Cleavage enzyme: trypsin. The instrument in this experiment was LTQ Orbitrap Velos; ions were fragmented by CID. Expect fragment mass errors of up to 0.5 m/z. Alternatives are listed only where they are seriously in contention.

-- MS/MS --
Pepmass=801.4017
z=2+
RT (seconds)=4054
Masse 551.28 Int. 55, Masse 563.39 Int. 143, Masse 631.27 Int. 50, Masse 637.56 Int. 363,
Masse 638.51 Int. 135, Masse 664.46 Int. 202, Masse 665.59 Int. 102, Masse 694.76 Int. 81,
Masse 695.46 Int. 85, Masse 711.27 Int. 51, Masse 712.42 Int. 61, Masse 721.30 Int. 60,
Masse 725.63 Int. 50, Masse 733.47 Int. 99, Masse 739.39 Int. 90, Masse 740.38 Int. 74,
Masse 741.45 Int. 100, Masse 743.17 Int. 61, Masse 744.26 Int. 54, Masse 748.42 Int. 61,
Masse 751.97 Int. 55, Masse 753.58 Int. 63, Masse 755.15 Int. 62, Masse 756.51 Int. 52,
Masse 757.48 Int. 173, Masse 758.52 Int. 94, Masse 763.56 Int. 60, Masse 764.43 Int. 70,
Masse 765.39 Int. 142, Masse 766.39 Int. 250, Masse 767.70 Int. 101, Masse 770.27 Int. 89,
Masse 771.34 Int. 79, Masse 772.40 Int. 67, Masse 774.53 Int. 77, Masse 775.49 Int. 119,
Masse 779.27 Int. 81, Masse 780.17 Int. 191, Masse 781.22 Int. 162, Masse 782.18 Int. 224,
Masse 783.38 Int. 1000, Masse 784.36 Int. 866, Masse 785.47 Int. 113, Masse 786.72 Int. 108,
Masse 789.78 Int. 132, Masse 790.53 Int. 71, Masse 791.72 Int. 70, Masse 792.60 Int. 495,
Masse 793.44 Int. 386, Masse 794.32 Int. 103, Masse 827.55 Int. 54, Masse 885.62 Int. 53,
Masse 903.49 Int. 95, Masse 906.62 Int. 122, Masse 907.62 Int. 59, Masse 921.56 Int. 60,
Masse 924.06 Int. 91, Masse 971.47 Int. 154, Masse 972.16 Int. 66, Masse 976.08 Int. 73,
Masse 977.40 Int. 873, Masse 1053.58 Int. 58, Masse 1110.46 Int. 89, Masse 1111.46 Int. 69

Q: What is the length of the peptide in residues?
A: It contains 13 residues.

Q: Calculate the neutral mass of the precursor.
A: Multiplying (m/z − 1.00728) by 2 gives a neutral mass of 1600.789 Da.

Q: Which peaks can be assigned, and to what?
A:
- y4, 563.39
- y10(2+), 637.56
- y5, 664.46
- y5 iso1, 665.59
- y6-H2O, 775.49
- prec-H2O(2+), 792.60
- y7, 906.62
- y7 iso1, 907.62
- b8-NH3, 921.56
- y8, 1053.58
- y9, 1110.46
- y9 iso1, 1111.46

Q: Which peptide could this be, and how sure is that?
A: VNDYGFLETPYRK [0.99]